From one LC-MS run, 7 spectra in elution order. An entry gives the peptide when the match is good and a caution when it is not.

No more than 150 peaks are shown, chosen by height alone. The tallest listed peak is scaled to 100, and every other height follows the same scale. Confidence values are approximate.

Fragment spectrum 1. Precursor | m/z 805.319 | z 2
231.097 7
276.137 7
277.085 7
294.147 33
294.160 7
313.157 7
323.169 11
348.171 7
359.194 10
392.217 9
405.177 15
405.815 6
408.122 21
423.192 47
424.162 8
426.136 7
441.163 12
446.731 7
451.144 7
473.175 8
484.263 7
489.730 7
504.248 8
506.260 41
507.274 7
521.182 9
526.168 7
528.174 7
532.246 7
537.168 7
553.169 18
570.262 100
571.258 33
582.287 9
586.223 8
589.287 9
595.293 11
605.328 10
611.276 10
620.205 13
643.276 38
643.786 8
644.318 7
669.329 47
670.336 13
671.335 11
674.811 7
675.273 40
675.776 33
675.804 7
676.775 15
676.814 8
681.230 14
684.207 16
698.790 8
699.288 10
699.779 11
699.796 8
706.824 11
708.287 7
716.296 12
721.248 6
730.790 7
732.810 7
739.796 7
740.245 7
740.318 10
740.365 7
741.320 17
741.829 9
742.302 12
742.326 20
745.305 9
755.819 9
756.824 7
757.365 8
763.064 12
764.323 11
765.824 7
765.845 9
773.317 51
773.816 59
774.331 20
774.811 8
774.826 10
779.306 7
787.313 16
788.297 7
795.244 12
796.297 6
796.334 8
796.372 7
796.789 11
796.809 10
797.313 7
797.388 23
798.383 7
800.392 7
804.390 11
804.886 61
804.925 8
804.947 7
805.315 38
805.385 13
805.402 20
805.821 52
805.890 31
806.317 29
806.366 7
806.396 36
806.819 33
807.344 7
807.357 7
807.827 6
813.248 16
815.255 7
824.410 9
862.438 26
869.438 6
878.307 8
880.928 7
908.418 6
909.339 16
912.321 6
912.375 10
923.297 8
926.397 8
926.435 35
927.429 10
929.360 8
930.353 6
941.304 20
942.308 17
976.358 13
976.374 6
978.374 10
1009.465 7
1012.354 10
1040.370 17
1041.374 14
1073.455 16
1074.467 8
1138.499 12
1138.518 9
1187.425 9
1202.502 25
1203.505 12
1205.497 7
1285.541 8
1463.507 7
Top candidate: unassigned
Observed mass: 1608.623 Da

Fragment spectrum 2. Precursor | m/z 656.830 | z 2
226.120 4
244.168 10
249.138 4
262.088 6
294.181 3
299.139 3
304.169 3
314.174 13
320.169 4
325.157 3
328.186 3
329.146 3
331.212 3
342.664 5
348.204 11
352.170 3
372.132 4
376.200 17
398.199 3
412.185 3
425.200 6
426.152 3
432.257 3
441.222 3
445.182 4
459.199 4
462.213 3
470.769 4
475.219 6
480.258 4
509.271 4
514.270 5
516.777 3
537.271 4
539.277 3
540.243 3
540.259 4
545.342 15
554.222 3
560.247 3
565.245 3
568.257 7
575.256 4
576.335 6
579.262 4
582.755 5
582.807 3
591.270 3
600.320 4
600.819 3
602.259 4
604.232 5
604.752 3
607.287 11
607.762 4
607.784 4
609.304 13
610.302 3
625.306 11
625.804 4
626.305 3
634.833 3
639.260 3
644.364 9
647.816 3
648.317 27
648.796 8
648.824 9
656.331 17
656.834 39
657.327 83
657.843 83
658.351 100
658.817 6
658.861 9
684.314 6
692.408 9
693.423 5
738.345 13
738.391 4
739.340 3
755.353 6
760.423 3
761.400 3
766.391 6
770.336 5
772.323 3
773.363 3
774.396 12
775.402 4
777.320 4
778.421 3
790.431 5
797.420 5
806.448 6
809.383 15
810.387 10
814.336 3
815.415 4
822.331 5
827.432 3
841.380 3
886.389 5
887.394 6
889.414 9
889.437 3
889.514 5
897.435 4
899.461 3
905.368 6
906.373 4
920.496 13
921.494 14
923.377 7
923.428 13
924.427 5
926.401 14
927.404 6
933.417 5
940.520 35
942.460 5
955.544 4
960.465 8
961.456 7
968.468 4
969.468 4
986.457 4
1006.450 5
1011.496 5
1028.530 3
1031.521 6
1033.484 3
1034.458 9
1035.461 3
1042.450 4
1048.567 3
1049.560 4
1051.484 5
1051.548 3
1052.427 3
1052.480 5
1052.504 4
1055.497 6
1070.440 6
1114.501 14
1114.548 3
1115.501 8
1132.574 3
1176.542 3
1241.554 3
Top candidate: VVDLMAHMASKE[Dehydrated] [0.40]
Observed mass: 1311.645 Da
Ion assignments:
648.317  p-NH3^2
1114.501  y10
314.174  b3
607.287  y11^2
648.824  p-NH3^2 13C
1115.501  y10 13C
755.353  y7
887.394  y8 13C
684.314  y6
1055.497  b10
766.391  b7
886.389  y8
342.664  y6^2
969.468  b9 13C
897.435  b8
607.784  y11^2 13C
738.391  a7
968.468  b9
647.816  p-H2O^2
398.199  y4-H2O

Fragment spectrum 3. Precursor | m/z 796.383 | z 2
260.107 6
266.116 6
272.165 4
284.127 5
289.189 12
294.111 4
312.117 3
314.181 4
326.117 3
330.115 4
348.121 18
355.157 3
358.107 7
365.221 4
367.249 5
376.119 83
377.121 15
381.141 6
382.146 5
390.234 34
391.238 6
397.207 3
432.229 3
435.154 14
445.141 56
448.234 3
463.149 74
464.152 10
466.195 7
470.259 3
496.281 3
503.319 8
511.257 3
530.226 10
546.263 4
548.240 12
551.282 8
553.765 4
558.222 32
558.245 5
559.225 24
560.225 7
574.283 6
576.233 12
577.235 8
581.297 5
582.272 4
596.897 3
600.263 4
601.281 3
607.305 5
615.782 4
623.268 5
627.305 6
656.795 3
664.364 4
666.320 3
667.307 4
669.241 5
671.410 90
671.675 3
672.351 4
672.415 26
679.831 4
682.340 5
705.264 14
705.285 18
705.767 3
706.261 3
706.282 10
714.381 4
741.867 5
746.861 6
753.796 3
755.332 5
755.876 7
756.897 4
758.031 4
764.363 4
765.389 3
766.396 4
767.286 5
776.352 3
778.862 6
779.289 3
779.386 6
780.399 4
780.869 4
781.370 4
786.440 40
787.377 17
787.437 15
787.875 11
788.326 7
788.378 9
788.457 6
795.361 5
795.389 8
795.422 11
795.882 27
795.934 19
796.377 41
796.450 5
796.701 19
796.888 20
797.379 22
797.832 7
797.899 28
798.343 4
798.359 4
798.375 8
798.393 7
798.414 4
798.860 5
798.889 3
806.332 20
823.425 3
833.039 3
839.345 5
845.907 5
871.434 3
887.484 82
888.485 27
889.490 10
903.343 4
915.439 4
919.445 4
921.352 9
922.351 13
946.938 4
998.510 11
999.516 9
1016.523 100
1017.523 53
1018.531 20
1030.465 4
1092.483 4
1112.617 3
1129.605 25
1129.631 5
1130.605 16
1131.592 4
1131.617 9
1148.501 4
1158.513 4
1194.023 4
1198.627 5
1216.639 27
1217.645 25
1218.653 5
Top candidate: [Formyl]-MSESLETDPAITAAK [0.90]
Taxon: Homo sapiens | Observed mass: 1590.751 Da | Order not fixed by the main ion series: M1-E3, P9-A10, A13-K15
Ion assignments:
1016.523  y10
671.410  y7
376.119  b3
887.484  y9
463.149  b4
445.141  b4-H2O
1017.523  y10 13C
796.377  p^2
786.440  y8
390.234  y4
558.222  b5-H2O
1216.639  y12
888.485  y9 13C
672.415  y7 13C
1129.605  y11
1217.645  y12 13C
559.225  b5-H2O 13C
806.332  b7
1018.531  y10 13C2
705.285  b6
348.121  a3
787.377  p-H2O^2
1130.605  y11 13C
377.121  b3 13C
787.437  y8 13C
435.154  a4
289.189  y3
576.233  b5
548.240  a5
998.510  y10-H2O
787.875  p-H2O^2 13C
464.152  b4 13C
706.282  b6 13C
889.490  y9 13C2
999.516  y10-H2O 13C
921.352  b8
788.378  p-H2O^2 13C2
1131.617  y11 13C2
503.319  y5
577.235  b5 13C
788.326  b7-H2O
560.225  b5-H2O 13C2
358.107  b3-H2O
391.238  y4 13C
1218.653  y12 13C2
284.127  int. DPA
1198.627  y12-H2O
272.165  y3-NH3
903.343  b8-H2O
397.207  int. DPAI

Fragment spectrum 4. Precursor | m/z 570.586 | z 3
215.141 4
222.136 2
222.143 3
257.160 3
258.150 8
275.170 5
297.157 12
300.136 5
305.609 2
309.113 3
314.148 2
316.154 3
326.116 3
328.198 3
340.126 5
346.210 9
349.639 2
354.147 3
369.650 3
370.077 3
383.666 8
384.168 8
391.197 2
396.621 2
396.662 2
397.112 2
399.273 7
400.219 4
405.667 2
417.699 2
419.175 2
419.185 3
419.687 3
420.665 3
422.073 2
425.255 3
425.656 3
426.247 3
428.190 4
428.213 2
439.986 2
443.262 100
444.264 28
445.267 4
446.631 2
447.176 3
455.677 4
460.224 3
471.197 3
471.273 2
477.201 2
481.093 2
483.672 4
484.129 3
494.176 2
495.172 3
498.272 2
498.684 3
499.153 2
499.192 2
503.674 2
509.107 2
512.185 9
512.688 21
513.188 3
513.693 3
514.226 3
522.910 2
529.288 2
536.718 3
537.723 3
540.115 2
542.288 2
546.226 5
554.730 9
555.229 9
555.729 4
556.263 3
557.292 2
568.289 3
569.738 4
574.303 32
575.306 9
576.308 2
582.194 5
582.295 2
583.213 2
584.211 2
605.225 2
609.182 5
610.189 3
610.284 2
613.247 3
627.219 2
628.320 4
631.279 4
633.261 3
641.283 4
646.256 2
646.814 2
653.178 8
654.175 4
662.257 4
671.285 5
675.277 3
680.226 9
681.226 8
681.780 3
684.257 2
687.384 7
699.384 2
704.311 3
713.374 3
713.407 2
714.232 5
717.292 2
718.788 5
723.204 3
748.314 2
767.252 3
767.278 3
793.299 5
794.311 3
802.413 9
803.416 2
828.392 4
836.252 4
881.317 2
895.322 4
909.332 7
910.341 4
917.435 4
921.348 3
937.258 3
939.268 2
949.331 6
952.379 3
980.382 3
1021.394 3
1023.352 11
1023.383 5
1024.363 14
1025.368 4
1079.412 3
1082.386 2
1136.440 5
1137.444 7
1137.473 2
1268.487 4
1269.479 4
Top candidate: LEQGQAIDDLMPAQK with an iron(III) ion in place of three protons (+52.911 Da) (unlocalised) [0.90]
Taxon: Homo sapiens | Observed mass: 1708.736 Da
Ion assignments:
443.262  y4
574.303  y5
444.264  y4 13C
1024.363  b9 13C
297.157  int. PAQ
1023.352  b9
680.226  b6
346.210  y3
575.306  y5 13C
802.413  y7
681.226  b6 13C
258.150  y2-NH3
687.384  y6
609.182  b5
1136.440  b10
300.136  int. MPA
275.170  y2
793.299  b7
917.435  y8
1025.368  b9 13C2
445.267  y4 13C2
610.189  b5 13C
328.198  y3-H2O
257.160  y2-H2O
576.308  y5 13C2
222.136  y4^2
428.213  int. QAID
314.148  int. QGQ
803.416  y7 13C
542.288  y10-H2O^2

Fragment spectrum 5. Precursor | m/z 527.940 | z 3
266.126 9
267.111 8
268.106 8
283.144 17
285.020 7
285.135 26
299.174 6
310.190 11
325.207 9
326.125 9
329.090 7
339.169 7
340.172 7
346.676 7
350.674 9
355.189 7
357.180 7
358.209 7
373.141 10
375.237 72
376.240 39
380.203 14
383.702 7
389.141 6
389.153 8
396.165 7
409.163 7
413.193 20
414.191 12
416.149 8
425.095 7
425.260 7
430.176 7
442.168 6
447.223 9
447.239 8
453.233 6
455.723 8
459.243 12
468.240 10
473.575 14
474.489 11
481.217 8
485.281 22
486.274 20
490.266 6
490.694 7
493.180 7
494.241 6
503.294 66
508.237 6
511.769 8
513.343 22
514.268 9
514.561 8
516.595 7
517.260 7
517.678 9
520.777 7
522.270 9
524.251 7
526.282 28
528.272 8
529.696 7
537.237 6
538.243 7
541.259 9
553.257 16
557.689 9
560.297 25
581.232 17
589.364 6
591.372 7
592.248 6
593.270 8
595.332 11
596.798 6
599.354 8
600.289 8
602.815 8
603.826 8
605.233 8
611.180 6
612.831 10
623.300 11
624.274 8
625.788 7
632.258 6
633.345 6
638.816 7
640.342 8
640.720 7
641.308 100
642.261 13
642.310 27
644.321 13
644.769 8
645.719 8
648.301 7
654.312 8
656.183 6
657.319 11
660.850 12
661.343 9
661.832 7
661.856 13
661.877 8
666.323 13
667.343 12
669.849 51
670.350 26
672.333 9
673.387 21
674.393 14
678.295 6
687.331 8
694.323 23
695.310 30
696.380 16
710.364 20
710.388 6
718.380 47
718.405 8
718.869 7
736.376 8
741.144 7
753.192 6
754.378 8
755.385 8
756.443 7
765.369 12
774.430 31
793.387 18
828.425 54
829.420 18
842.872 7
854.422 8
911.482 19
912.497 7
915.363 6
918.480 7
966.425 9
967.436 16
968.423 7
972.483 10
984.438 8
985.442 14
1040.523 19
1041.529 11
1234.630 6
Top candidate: FHQLDIDD[Dehydrated]LQSIR [0.45]; else FHQLDID[Dehydrated]DLQSIR [0.40]
Localization is not certain.
Observed mass: 1580.798 Da
Ion assignments for the leading candidate:
641.308  b5
375.237  y3
503.294  y4
828.425  y7
376.240  y3 13C
526.282  b4
642.310  b5 13C
285.135  b2
485.281  y4-H2O
413.193  b3
486.274  y4-NH3
696.380  y6-NH3
623.300  b5-H2O
522.270  p-NH3^3
966.425  b8
599.354  y5-NH3
624.274  b5-NH3
640.342  y11-H2O^2
736.376  b6-H2O
754.378  b6
358.209  y3-NH3
339.169  int. D[Dehydrated]LQ
357.180  int. QLD
396.165  b3-NH3

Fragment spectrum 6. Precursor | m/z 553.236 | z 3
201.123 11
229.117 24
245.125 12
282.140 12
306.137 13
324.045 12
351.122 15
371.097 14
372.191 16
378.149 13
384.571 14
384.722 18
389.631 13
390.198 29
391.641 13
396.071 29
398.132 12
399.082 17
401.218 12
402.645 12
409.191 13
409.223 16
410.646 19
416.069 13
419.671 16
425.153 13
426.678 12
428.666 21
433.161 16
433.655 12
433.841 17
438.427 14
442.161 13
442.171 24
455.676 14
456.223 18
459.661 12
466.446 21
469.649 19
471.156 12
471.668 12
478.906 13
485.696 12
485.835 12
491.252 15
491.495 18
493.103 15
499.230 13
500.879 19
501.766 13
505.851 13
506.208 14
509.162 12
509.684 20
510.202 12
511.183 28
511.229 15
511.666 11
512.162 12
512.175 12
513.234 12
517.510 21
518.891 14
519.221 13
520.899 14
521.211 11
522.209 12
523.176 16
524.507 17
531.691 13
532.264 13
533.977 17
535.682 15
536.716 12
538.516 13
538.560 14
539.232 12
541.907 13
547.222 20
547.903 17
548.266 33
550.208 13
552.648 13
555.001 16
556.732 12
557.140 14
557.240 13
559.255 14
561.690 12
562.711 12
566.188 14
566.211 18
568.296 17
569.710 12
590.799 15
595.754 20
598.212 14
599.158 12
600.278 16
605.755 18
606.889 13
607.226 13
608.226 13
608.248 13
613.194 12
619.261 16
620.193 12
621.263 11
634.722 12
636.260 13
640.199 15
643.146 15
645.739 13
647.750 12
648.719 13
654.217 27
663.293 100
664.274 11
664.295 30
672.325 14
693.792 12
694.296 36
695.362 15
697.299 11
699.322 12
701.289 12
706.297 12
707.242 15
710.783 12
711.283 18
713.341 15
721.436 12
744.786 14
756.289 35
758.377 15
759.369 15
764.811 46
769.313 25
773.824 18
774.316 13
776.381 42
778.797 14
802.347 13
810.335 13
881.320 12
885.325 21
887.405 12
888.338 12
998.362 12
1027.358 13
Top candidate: LDNLMLELDGTENK with an iron(III) ion in place of three protons (+52.911 Da); the site is not settled [0.90]
Taxon: Homo sapiens | Observed mass: 1656.686 Da
Ion assignments:
663.293  y6
776.381  y7
548.266  y5
664.295  y6 13C
390.198  y3
396.071  b3
547.222  p-H2O^3
372.191  y3-H2O
491.252  y4
758.377  y7-H2O
640.199  b5
509.162  b4
887.405  y8-H2O

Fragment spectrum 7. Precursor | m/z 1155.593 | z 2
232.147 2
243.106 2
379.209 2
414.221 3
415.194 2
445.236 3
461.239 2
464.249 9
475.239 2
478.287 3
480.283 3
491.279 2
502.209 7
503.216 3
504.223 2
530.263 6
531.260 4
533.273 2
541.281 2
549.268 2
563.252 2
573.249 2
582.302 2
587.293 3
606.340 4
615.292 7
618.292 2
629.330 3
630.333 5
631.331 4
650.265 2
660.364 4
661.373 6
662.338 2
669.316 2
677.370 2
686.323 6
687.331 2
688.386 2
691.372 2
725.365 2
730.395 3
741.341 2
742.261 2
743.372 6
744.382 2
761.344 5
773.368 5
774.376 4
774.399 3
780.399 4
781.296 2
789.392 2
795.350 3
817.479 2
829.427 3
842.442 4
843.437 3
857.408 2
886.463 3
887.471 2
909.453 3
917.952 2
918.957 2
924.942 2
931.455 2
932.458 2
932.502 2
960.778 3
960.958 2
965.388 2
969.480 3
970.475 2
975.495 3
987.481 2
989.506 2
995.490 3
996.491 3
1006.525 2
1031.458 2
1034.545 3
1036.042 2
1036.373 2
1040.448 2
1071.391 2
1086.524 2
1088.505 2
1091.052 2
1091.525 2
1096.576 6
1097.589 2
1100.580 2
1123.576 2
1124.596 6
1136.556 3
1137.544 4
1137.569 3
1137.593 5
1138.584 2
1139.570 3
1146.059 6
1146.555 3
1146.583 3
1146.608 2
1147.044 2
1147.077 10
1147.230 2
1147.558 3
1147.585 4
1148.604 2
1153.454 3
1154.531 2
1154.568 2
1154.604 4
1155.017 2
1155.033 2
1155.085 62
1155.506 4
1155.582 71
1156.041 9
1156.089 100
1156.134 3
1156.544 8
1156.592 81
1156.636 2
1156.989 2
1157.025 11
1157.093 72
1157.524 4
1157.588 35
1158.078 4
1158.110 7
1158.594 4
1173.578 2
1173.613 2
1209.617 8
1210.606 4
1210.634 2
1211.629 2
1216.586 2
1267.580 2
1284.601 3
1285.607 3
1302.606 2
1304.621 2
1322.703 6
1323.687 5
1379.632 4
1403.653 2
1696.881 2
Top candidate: unidentified
Observed mass: 2309.171 Da

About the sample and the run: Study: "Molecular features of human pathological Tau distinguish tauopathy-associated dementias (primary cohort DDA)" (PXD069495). Origin (species): Homo sapiens. Proteolysis: trypsin. The mass spectrometer was timsTOF Pro.